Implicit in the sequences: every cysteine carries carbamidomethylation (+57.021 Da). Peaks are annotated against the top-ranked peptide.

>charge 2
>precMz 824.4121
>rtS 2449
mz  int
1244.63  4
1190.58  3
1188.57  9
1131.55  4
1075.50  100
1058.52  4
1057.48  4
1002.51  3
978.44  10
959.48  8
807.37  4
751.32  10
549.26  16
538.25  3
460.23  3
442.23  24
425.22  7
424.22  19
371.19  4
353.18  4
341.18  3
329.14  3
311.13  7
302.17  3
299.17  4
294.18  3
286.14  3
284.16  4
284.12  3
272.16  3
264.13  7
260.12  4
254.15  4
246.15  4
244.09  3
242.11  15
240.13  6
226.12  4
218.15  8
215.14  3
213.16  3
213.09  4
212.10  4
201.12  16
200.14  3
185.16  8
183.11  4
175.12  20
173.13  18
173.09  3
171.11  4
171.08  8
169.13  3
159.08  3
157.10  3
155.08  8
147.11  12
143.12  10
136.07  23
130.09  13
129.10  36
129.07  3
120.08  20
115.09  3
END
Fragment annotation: y1 at 175.12, y2 at 246.15, y5 at 549.26, y7 at 751.32, y10 at 978.44, y11 at 1075.50, y11(2+) at 538.25, y12 at 1188.57, b2 at 201.12, b3 at 302.17, b5 at 460.23, y11-H2O at 1057.48, b2-H2O at 183.11, b3-H2O at 284.16, b4-H2O at 371.19, b5-H2O at 442.23, a2 at 173.13, internal GA at 129.07, internal AV-CO at 143.12, internal PG at 155.08, internal SA at 159.08, internal AV at 171.11, internal IT at 215.14, internal PGA at 226.12, internal TSA-H2O at 242.11, internal SAL-H2O at 254.15, internal TSA at 260.12, internal SAL at 272.16
Sequences that fit:
#1 SITSALPGAVSDSSEAR (confidence 99%)
Modifications: none
Formula: C67H114N20O28
Error: -0.9 ppm
Matched intensity: 55%
Cleavages seen: 9 of 16
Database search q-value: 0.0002
Source protein: U3 small nucleolar RNA-associated protein 15 C-terminal domain-containing protein (PHATRDRAFT_43713, B7FT74)
Protein's organism: Phaeodactylum tricornutum
Order not shown by the fragments: S1-I2, S4-A5, G8-V10, S11-D12, S13-E15

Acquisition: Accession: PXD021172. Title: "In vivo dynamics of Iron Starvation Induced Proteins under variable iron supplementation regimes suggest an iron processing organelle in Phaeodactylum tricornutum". The analysed material came from Phaeodactylum tricornutum. The sample was digested using trypsin. The mass spectrometer was Q Exactive Plus.